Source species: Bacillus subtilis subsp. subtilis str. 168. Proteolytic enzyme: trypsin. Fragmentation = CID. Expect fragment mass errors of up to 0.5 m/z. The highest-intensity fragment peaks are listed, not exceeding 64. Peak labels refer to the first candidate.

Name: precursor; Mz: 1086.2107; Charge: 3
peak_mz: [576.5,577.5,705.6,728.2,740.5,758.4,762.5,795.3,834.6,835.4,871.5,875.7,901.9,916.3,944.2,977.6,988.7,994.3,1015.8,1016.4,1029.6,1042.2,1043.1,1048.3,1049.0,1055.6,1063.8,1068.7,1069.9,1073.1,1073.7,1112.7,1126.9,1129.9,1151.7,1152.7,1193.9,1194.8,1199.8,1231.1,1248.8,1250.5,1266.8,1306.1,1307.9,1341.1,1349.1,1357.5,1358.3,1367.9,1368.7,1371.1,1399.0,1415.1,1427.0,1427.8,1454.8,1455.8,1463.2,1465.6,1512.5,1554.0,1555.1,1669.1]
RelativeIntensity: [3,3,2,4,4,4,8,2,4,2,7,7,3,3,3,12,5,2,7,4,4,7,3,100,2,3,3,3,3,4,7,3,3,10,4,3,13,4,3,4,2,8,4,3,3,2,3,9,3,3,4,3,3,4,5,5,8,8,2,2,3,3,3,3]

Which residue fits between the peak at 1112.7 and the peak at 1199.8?
Taking the difference yields 87.1, in agreement with serine (S), residue mass 87.0.

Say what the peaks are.
577.5 y5; 705.6 y6; 740.5 b7-H2O; 758.4 b7; 762.5 y7; 834.6 y15(2+); 871.5 b8; 875.7 y8; 916.3 y16(2+); 977.6 y26(3+); 988.7 y9; 1029.6 y18(2+); 1048.3 y28(3+); 1112.7 b10; 1129.9 y20(2+); 1151.7 y10; 1152.7 y10 isotope; 1193.9 y21(2+); 1199.8 b11; 1250.5 y22(2+); 1266.8 y11; 1357.5 y24(2+); 1367.9 y12; 1415.1 y25(2+); 1427.0 b13; 1427.8 b13 isotope; 1454.8 y13; 1465.6 y26(2+); 1512.5 b27(2+); 1554.0 y14; 1555.1 y14 isotope

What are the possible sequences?
DPDTDTLLKLSNLYNVSTDYLLGKDEVSK - high, 99%

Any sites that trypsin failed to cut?
2 found, after K9 and K24.

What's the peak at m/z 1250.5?
At m/z 1250.5: y22(2+), corresponding to the last 22 residues (LKLSNLYNVSTDYLLGKDEVSK), charge 2+.

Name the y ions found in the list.
y5, y6, y7, y8, y9, y10, y11, y12, y13, y14, y15, y16, y18, y20, y21, y22, y24, y25, y26 and y28.